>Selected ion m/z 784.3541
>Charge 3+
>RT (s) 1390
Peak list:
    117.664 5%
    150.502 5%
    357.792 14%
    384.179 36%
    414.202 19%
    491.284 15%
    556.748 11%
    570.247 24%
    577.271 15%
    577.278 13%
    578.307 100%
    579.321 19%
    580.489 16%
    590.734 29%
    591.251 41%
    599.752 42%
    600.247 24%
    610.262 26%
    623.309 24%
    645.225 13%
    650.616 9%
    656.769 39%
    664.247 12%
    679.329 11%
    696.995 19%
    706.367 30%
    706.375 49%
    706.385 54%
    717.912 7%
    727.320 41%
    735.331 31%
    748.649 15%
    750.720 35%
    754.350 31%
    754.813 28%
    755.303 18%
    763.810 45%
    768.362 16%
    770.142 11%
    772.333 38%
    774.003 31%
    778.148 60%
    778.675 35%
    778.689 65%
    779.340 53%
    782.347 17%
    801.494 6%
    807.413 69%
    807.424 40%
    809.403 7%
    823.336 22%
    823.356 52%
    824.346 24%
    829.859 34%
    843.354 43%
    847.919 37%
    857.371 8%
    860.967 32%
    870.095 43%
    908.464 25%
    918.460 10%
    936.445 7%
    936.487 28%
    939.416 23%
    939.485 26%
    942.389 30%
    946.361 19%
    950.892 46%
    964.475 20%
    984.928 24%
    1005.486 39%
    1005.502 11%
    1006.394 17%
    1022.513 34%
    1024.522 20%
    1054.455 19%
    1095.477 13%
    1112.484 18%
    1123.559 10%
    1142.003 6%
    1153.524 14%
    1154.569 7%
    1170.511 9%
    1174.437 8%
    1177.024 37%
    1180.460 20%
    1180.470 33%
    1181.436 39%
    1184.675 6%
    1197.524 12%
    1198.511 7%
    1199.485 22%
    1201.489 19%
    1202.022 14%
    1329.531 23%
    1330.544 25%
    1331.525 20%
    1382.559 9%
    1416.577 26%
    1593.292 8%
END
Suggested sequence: APN[Deamidated]TPASGANGDGSMSQTQSGSTVK
Reliability: 50%
Competing matches: APNTPASGAN[Deamidated]GDGSMSQTQSGSTVK [35%]; other [15%]
The site of the modification is ambiguous.
Protein match: Protease 1 (P15636); Position in protein: 287-311; Protein's organism: Achromobacter lyticus
Peak annotations for the leading candidate: y5 (491.28) | y6 (578.31) | y7 (706.38) | y8 (807.42) | y10 (1022.51) | y11^2 (577.28) | y15^2 (735.33) | b9 (768.36) | b11 (939.42) | b12 (1054.46) | b14 (1198.51) | b15 (1329.53) | b16 (1416.58) | y9-17 (918.46) | y10-17 (1005.49) | b14-18 (1180.47) | a14 (1170.51) | prec-17^3 (778.68) | b15 iso1 (1330.54)

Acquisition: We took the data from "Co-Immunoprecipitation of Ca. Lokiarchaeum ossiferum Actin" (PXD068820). The analysed material came from Candidatus Lokiarchaeum ossiferum. Experimental condition: material: formaldehyde-crosslinked cell lysate; treatment: anti-Lokiactin antibody pull-down; extract: immunoprecipitation, on-bead digest. Proteins were subjected to digestion with trypsin. Instrument: timsTOF HT.